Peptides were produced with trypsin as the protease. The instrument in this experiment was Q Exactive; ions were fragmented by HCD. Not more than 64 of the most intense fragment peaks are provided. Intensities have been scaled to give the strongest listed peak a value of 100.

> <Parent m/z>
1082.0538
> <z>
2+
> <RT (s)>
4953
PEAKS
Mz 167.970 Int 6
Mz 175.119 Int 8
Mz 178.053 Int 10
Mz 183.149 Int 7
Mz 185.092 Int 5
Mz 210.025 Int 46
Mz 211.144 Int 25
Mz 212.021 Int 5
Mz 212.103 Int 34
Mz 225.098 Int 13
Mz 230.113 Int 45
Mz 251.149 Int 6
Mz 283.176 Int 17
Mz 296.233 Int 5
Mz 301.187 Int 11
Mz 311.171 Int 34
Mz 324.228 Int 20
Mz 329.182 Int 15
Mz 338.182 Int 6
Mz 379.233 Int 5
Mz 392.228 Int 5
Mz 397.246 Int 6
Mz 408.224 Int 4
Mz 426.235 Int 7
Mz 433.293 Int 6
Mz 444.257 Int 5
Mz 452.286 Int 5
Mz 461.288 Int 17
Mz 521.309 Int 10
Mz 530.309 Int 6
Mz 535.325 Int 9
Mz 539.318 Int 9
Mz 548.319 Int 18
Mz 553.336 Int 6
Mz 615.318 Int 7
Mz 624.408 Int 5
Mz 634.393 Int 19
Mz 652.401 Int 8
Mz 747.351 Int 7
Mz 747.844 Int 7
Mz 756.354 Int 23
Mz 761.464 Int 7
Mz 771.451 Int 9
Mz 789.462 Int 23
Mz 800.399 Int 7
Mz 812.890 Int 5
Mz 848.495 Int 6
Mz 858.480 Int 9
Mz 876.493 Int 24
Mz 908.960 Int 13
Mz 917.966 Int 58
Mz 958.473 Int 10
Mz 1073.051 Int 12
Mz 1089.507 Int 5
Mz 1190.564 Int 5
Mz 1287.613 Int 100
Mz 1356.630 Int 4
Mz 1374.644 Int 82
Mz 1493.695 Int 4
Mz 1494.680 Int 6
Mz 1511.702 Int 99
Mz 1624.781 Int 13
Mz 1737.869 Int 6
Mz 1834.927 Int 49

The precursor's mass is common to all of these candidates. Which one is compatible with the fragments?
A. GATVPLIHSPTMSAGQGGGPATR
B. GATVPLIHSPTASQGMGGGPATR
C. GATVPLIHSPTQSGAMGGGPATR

Candidate A. Counting the matched b and y ions gives 24 for A, 22 for B and 22 for C.

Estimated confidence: 99%
Fragment annotation: 175.119 (y1), 183.149 (int PL-CO), 185.092 (int SP), 211.144 (int PL), 212.103 (b3-H2O), 225.098 (int HS), 230.113 (b3), 251.149 (int IH), 301.187 (a4), 311.171 (b4-H2O), 324.228 (int PLI), 329.182 (b4), 338.182 (int IHS), 408.224 (b5-H2O), 426.235 (b5), 444.257 (y4), 461.288 (int PLIH), 521.309 (b6-H2O), 539.318 (b6), 548.319 (int PLIHS), 615.318 (y7), 624.408 (a7), 634.393 (b7-H2O), 652.401 (b7), 747.351 (y16-H2O 2+), 747.844 (y16-NH3 2+), 756.354 (y16 2+), 761.464 (a8), 771.451 (b8-H2O), 789.462 (b8), 800.399 (y9), 812.890 (y17 2+), 848.495 (a9), 858.480 (b9-H2O), 876.493 (b9), 908.960 (b20 2+), 917.966 (y19 2+), 958.473 (y11), 1073.051 (p-H2O 2+), 1089.507 (y12), 1190.564 (y13), 1287.613 (y14), 1356.630 (y15-H2O), 1374.644 (y15), 1493.695 (y16-H2O), 1494.680 (y16-NH3), 1511.702 (y16), 1624.781 (y17), 1737.869 (y18), 1834.927 (y19)